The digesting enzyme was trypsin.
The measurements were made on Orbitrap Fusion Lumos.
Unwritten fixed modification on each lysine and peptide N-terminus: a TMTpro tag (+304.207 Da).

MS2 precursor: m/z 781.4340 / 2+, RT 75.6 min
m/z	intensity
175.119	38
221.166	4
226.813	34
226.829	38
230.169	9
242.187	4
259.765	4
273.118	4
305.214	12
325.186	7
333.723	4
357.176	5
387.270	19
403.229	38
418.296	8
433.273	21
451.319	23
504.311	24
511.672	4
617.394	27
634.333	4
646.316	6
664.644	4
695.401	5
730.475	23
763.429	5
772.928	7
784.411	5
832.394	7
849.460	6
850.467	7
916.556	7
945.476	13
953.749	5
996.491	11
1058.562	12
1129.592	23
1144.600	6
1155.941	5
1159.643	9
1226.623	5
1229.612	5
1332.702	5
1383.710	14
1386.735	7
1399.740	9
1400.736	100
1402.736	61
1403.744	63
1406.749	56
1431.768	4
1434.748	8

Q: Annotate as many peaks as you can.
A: 175.119 = y1+, 403.229 = y3+, 646.316 = y5+, 832.394 = y6+, 945.476 = y7+, 1058.562 = y8+, 1129.592 = y9+, 433.273 = b1+, 504.311 = b2+, 617.394 = b3+, 730.475 = b4+, 916.556 = b5+, 1159.643 = b7+, 273.118 = y2-NH3+, 772.928 = p-NH3++, 357.176 = internal QDL, 305.214 = cleaved tag

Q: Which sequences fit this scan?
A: QAILWQDLDR [confident, 99%]